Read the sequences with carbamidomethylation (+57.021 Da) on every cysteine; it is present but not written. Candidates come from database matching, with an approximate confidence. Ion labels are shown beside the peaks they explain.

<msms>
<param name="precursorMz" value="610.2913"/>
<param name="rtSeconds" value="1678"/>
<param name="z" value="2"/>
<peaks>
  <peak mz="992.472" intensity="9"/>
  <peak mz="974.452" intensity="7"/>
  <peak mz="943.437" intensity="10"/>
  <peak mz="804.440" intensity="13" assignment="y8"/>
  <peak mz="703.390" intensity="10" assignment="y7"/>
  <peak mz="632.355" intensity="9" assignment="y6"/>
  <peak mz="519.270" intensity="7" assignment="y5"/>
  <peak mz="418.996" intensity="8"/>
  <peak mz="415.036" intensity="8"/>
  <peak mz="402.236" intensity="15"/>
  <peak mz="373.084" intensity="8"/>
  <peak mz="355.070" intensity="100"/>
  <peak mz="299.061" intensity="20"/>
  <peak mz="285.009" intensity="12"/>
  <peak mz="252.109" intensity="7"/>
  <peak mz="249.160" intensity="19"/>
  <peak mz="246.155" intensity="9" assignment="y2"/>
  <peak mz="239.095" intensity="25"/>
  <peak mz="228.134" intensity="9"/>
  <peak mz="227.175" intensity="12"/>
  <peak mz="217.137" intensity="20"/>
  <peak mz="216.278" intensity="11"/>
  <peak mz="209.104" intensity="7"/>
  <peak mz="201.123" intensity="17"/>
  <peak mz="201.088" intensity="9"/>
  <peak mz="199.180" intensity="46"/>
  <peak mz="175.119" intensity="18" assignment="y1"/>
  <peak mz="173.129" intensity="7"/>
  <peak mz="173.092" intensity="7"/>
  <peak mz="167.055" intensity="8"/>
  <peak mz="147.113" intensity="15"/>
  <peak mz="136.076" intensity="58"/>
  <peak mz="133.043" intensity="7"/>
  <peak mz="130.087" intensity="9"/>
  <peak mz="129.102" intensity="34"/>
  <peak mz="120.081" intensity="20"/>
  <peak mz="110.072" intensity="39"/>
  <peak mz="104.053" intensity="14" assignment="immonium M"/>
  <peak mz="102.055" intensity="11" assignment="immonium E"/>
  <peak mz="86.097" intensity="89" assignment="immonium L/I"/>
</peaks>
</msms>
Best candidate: DGGGETALMAAAR - 0.99
Elemental formula: C48H82N16O19S; Calculated monoisotopic mass: 1218.5663 Da; Precursor error: +1.4 ppm; Protein match: Protein 21.1 (QR46_3041, A0A132NSF3); Species: Giardia duodenalis; Neutral mass: 1218.568 Da

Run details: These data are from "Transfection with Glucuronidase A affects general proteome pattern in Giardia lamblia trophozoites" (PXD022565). The sample analysed here came from Giardia duodenalis assemblage B. Conditions of this sample: strain: WBC6; material: trophozoites; genotype: wild type (untransfected); medium: modified TYI-S-33. Peptides were generated by digestion with trypsin. Instrument and fragmentation method: Q Exactive HF, HCD.